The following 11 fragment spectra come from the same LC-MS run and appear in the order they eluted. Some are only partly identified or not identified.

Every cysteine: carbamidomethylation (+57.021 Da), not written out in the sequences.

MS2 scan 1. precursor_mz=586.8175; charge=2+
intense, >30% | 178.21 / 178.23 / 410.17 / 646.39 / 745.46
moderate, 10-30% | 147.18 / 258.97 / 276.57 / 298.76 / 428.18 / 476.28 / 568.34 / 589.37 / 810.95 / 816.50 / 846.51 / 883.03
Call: (pyro)-QGSATVGLK(gg)SK (favoured); or (pyro)-QGSATVGLKSK(gg) (outside chance)
The site of the modification is ambiguous.
Fragment matches, taking the likeliest candidate:
y5	646.39
b5-H2O	410.17
y6	745.46
y7	846.51
y3	476.28
y4	589.37
b5	428.18

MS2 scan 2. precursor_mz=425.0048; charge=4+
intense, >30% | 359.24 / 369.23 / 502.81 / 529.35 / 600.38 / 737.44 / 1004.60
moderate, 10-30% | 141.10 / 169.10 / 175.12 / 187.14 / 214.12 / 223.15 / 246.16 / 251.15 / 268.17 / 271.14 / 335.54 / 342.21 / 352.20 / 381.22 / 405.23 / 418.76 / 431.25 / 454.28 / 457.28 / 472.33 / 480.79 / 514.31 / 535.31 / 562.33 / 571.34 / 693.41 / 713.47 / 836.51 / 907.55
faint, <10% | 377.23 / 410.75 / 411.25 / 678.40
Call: VK(gg)TLHPAVHAGILAR (secure)
Fragment matches:
y6	600.38
y5	529.35
y10(2+)	502.81
y3	359.24
y10	1004.60
y7(2+)	369.23
y7	737.44
internal-PA	169.10
y1	175.12
y4	472.33
internal-TLH	352.20
y10(3+)	335.54
y2	246.16
y11(3+)	381.22
internal-HPAV	405.23
internal-PA-CO	141.10
y11(2+)	571.34
internal-LH	251.15
internal-PAV	268.17
y8	836.51
b7(2+)	431.25
y8(2+)	418.76
y9(2+)	454.28
y9	907.55
internal-LH-CO	223.15
b5	693.41
b2	342.21
b8(2+)	480.79
internal-K(gg)TL	457.28
y13(2+)	678.40

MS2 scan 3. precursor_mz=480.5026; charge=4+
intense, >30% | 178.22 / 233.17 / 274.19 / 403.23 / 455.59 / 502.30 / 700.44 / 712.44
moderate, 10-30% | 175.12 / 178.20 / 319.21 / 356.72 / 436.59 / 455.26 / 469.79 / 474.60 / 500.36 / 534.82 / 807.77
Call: AAFSKDESK(gg)EPIVEVR (uncertain); or AAFSK(gg)DESKEPIVEVR (uncertain)
The site of the modification is ambiguous.
Fragment matches, taking the likeliest candidate:
y4	502.30
y2	274.19
y6	712.44
y3	403.23
y1	175.12
y6(2+)	356.72

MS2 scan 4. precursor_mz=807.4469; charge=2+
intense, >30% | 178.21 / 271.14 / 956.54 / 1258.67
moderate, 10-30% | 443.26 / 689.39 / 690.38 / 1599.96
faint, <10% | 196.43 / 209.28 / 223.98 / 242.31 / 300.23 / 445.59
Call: IK(gg)STNPGISIGDVAK (probable)
Fragment matches:
y10	956.54
y13	1258.67
y7	689.39
b3	443.26

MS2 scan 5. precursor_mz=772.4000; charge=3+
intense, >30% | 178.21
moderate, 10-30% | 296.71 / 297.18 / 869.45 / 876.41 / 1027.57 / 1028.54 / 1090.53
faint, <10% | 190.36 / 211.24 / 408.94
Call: RLGIEK(gg)TDPTTLTDEEINR (uncertain)
Fragment matches:
y7	876.41
b8	1027.57
y9	1090.53

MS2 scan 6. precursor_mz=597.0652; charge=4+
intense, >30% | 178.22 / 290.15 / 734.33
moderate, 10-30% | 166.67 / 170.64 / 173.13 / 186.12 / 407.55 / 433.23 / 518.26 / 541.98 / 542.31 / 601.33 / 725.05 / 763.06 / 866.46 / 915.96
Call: VNVDK(gg)VLERDQKLSELDDR (outside chance); or VNVDKVLERDQK(gg)LSELDDR (outside chance)
The site of the modification is ambiguous.
Fragment matches, taking the likeliest candidate:
y6	734.33
y2	290.15
y4	518.26
a2	186.12

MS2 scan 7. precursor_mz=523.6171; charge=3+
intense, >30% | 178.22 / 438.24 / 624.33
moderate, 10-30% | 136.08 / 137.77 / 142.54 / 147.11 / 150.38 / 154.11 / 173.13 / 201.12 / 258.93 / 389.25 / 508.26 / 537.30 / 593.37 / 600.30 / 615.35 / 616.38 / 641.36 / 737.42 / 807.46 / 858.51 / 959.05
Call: K(gg)TVTAM(ox)DVVYALK (probable)
Fragment matches:
y7	807.46
b5	615.35
y5	593.37
immonium Y	136.08
y1	147.11

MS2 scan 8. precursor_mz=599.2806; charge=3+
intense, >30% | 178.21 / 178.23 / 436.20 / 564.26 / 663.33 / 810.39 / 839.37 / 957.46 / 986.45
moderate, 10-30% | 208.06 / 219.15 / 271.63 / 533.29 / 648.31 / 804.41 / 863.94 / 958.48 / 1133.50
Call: GK(gg)MSSYAFFVQTCR (probable)
Fragment matches:
y4	564.26
y5	663.33
y6	810.39
b8	986.45
y3	436.20
b7	839.37
y7	957.46
b9	1133.50

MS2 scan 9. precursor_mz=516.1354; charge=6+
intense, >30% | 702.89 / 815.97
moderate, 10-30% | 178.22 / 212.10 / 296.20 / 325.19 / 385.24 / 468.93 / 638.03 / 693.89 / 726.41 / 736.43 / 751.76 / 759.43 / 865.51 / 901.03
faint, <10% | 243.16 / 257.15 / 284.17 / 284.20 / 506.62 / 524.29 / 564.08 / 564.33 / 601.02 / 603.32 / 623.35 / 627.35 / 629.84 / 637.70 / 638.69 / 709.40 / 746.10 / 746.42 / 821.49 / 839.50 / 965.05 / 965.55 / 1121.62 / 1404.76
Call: VTIAQGGVLPNIQAVLLPK(gg)KTESHHKAK (outside chance); or VTIAQGGVLPNIQAVLLPKKTESHHK(gg)AK (outside chance); or VTIAQGGVLPNIQAVLLPKK(gg)TESHHKAK (outside chance)
The site of the modification is ambiguous.
Fragment matches, taking the likeliest candidate:
y11(2+)	702.89
y13(2+)	815.97
internal-PN	212.10
y12(2+)	759.43
y19(3+)	751.76
y11(3+)	468.93
internal-LPN	325.19
b3-H2O	296.20
y11-H2O(2+)	693.89
b8	726.41
y15(2+)	901.03
y14(2+)	865.51
b4	385.24
y15(3+)	601.02
y16(2+)+i	965.55
b9	839.50
internal-AVL	284.20
y12(3+)	506.62
y16(2+)	965.05
y9-H2O(2+)	524.29
b9-H2O	821.49
b7	627.35
internal-PNIQAV	623.35
y11	1404.76

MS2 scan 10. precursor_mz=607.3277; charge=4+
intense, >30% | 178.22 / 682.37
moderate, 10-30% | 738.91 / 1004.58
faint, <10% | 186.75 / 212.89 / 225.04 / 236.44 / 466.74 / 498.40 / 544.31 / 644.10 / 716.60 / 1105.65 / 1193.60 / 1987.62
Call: GLK(gg)MSATFIGNSTAIQELFKR (uncertain)
Fragment matches:
y12(2+)	682.37
y13(2+)	738.91
y8	1004.58
b8-H2O(2+)	466.74
y9	1105.65
y9-H2O(2+)	544.31

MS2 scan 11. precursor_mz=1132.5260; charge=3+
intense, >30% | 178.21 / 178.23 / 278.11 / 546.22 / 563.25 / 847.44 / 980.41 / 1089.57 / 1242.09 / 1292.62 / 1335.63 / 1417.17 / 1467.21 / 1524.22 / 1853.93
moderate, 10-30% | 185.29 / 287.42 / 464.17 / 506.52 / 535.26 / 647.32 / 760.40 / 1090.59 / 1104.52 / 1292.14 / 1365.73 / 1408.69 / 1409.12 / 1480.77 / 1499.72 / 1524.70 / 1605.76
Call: GEYNVYSTFQSHEPEFDYLK(gg)SLEIEEK (probable)
Fragment matches:
y22(2+)	1417.17
y14	1853.93
y21(2+)	1335.63
y8	1089.57
internal-YN	278.11
y7	847.44
b5-NH3	546.22
b5	563.25
y10	1365.73
y11	1480.77
y20(2+)	1292.14
a5	535.26
b4	464.17
y5	647.32
y6	760.40

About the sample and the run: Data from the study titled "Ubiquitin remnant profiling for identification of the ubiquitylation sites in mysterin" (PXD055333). The sample comes from Homo sapiens. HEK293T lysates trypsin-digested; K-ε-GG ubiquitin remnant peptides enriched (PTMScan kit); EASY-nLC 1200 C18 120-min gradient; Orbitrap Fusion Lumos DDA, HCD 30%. Sample conditions: strain: HEK293T; material: cells; extract: K-ε-GG ubiquitin remnant peptide enrichment. Enzyme: trypsin. Spectra were acquired by HCD fragmentation; the instrument was Orbitrap Fusion Lumos.